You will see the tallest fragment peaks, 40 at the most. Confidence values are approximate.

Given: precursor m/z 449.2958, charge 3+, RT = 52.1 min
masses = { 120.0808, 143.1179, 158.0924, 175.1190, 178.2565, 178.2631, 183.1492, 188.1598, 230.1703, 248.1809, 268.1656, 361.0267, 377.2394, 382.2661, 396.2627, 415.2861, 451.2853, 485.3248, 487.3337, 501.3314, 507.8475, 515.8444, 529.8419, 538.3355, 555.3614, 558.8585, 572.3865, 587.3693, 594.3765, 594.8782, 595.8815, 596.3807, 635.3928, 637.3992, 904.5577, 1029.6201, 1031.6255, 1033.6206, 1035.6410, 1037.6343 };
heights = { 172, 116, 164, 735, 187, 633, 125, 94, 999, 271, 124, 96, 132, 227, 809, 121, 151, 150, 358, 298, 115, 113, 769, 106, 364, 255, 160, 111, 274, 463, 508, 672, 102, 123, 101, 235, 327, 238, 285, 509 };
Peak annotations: y(1) +R = 175.1190, y(5) = 555.3614, y(7)++ +GK[+229.1629] = 485.3248, b(1) +[+229.1629]-F = 377.2394, b(3)++ +GK[+229.1629] = 396.2627, b(5)++ +PL = 501.3314, b(6)++ +G = 529.8419, y(1)-NH3 = 158.0924, y(5)-NH3 = 538.3355, internal-PLG = 268.1656, Imm-F = 120.0808, cleaved tag = 230.1703
Peptide: [+229.1629]-FGK[+229.1629]PLGIR
Probability correct: 99%
Modified residues: a TMT 6/10/11-plex tag on the N-terminus and a TMT 6/10/11-plex tag on K3
Precursor error: +0.6 ppm
Explained intensity: 41%
Order not fixed by the main ion series: G2-K3, P4-L5

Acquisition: The sample was prepared from Cricetulus griseus. Experimental condition: tmt channels: CHO-K1-IgG cells, CHL-YN-IgG cells, lung tissue (triplicates); fraction: 23. For digestion, trypsin was used. The instrument was Orbitrap Fusion Lumos, and the fragmentation method was HCD.